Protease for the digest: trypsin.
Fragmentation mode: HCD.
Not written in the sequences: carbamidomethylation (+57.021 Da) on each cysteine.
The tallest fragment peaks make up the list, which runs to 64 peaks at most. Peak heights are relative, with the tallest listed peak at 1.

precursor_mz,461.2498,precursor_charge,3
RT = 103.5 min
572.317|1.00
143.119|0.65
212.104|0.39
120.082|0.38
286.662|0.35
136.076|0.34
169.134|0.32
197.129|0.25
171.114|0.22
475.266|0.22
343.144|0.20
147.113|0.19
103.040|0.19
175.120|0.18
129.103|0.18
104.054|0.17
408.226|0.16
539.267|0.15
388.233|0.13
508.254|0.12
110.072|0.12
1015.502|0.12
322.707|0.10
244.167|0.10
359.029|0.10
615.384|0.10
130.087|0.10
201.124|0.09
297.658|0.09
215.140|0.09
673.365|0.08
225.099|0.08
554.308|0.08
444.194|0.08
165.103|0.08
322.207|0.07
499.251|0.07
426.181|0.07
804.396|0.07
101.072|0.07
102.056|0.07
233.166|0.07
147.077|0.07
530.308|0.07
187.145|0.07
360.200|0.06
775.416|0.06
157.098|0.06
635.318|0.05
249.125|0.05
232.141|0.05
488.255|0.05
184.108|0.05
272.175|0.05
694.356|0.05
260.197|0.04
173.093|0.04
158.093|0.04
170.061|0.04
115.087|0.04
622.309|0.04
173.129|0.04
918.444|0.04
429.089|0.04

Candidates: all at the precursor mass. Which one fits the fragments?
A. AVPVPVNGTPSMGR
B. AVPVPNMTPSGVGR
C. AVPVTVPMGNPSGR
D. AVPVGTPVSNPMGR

Answer: B (AVPVPNMTPSGVGR). Series b and y, matched ions: 6 for A, 11 for B, 5 for C and 5 for D.

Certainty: near certain
Peak assignments:
| m/z | ion |
|---|---|
| 572.317 | y6 |
| 143.119 | a2 |
| 212.104 | PN internal |
| 286.662 | y6^2 |
| 169.134 | VP-CO internal |
| 197.129 | VP internal |
| 171.114 | b2 |
| 475.266 | y5 |
| 343.144 | PNM internal |
| 175.120 | y1 |
| 129.103 | GV-CO internal |
| 104.054 | imm. M |
| 408.226 | PVPN internal |
| 539.267 | PVPNM internal |
| 388.233 | y4 |
| 508.254 | y10^2 |
| 1015.502 | y10 |
| 673.365 | y7 |
| 554.308 | y6-H2O |
| 444.194 | PNMT internal |
| 499.251 | y10-H2O^2 |
| 157.098 | GV internal |
| 232.141 | y2 |
| 184.108 | PN-CO internal |
| 158.093 | y1-NH3 |
| 918.444 | y9 |